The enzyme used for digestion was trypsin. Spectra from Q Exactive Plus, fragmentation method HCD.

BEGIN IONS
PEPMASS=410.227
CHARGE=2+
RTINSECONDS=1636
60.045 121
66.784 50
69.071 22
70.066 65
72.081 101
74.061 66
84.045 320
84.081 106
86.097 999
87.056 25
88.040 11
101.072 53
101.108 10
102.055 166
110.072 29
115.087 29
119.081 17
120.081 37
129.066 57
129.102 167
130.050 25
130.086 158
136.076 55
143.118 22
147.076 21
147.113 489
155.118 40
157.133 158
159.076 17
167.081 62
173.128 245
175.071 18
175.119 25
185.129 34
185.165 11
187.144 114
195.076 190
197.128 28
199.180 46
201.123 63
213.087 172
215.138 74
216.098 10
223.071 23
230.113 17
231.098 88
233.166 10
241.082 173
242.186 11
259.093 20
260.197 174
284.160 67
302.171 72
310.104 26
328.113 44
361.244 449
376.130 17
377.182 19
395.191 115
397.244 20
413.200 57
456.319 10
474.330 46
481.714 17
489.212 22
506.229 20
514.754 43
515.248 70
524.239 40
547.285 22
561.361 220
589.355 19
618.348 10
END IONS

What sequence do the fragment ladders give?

Neutral precursor mass: 818.439 Da, from m/z 410.227 at charge 2+.

y fragments, read from the C-terminus, starting with one water and one proton (19.018):
y1 147.113: +128.095 = K
y2 260.197: +113.084 = L/I
y3 361.244: +101.047 = T
y4 474.330: +113.086 = L/I
y5 561.361: +87.031 = S
Gap from the last y ion to MH+: 258.09 = maybe E + E

Reading, N- to C-terminus: <258.09>SLTLK (unresolved stretches are given as masses). Read L as L or I.

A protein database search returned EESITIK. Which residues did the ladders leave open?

EE weighs 258.085, for the gap of 258.09.
Calculated mass 818.439 Da; observed 818.439 Da.

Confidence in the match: very high, 98%
Identified fragments: 147.113 y_1, 260.197 y_2, 361.244 y_3, 474.330 y_4, 561.361 y_5, 259.093 b_2, 129.102 y_1-H2O, 130.086 y_1-NH3, 242.186 y_2-H2O, 456.319 y_4-H2O, 241.082 b_2-H2O, 328.113 b_3-H2O, 102.055 a_1, 231.098 a_2, 173.128 int(SI-CO), 187.144 int(IT-CO), 197.128 int(IT-H2O), 201.123 int(SI), 215.138 int(IT), 284.160 int(SIT-H2O), 302.171 int(SIT), 60.045 S immonium, 74.061 T immonium, 84.045 E-H2O immonium, 84.081 K-NH3 immonium, 86.097 L/I immonium, 101.108 K immonium